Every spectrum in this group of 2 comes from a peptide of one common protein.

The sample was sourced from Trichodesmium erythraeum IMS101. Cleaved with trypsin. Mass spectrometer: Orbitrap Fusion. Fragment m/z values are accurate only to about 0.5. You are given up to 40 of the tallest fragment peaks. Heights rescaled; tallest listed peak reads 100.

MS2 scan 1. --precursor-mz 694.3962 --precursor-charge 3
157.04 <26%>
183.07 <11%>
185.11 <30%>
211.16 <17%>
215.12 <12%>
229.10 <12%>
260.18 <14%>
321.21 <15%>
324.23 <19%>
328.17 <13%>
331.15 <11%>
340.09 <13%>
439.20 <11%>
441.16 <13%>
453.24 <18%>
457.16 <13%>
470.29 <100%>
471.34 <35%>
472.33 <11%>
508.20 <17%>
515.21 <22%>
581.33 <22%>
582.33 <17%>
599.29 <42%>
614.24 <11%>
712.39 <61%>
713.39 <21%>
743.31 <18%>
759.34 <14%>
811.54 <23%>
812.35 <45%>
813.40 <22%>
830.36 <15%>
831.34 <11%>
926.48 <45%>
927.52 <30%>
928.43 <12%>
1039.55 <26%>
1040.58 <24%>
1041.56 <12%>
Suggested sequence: ALDSGAVESLVIDVIEPLIK (0.99)
Ions assigned: a2 (157.04), b2 (185.11), y2 (260.18), y4-17 (453.24), y4 (470.29), y4 13C (471.34), b6 (515.21), y5-18 (581.33), y5 (599.29), b7 (614.24), y6 (712.39), y6 13C (713.39), b8 (743.31), y7 (811.54), b9-18 (812.35), b9-18 13C (813.40), b9 (830.36), y8 (926.48), y8 13C (927.52), y9 (1039.55)

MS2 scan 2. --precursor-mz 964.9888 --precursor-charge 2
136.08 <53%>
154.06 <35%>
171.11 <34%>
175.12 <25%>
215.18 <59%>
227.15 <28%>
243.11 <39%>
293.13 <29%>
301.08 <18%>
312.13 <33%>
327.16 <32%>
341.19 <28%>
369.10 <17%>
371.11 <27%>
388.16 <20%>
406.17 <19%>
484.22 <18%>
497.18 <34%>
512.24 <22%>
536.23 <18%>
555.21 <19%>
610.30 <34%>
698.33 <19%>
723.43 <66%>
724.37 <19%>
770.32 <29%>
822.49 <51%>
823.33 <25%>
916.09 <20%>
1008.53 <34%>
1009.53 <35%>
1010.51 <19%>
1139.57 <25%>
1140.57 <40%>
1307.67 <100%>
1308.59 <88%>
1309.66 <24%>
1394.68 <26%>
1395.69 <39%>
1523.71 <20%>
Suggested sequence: EIYESPAMWVLIQGHR (0.99)
Ions assigned: imm. Y (136.08), y1 (175.12), a2 (215.18), b2 (243.11), y2 (312.13), y3 (369.10), b3-18 (388.16), b3 (406.17), y4 (497.18), y5 (610.30), y12^2 (698.33), y6 (723.43), y6 13C (724.37), y7 (822.49), y7 13C (823.33), y8 (1008.53), y9 (1139.57), y11 (1307.67), y11 13C (1308.59), y12 (1394.68), y13 (1523.71)

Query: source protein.
Argininosuccinate synthase (argG, Q117P0).

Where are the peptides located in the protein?
ALDSGAVESLVIDVIEPLIK (53-72), EIYESPAMWVLIQGHR (272-287).

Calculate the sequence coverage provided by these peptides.
Together they cover 36 out of 400 residues (9%).